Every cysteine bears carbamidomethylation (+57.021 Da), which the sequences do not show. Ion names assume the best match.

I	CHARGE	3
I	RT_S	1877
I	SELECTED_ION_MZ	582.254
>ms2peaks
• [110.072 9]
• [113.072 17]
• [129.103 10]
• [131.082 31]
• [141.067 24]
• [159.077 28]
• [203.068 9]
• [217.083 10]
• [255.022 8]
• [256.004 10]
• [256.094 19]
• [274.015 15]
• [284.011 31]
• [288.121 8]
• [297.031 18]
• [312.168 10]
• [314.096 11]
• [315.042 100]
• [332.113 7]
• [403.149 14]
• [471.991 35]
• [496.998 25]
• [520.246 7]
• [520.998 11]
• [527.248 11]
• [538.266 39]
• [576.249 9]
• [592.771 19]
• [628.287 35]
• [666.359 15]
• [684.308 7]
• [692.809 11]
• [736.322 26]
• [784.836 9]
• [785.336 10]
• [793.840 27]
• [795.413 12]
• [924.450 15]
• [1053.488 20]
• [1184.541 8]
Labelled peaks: y3 +GHV at 312.168, y5 +PE at 538.266, y6 +K at 666.359, y7 +E at 795.413, y8 +E at 924.450, y9 +E at 1053.488, y9^2 at 527.248, y10 +M at 1184.541, y10^2 at 592.771, y11^2 +A at 628.287, y12^2 +Q(deam) at 692.809, y13^2 +S at 736.322, y14^2 +D at 793.840, b2 +GT at 159.077, y5-18 at 520.246, y14-18^2 at 784.836, y14-17^2 at 785.336, b2-18 at 141.067, b3-18 at 256.094, a2 at 131.082, prec-18^3 at 576.249, int. DS at 203.068, int. TD at 217.083, int. SQ(deam)A at 288.121, int. DSQ(deam) at 332.113, int. DSQ(deam)A at 403.149, imm. H at 110.072
Proposed sequence: GTDSQ(deam)AMEEEKPEGHV
Reliability: 99%
Alternative assignments: nothing close
Modified residues: deamidation on Q5
Explained intensity: 60%
Cleavages seen: 11 of 15
From protein: Peptidyl-prolyl cis-trans isomerase FKBP5 (FKBP5, Q13451)
Protein positions: 442-457
Precursor neutral mass: 1743.740 Da

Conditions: Species sampled: Homo sapiens. MS2 fragmentation method: HCD.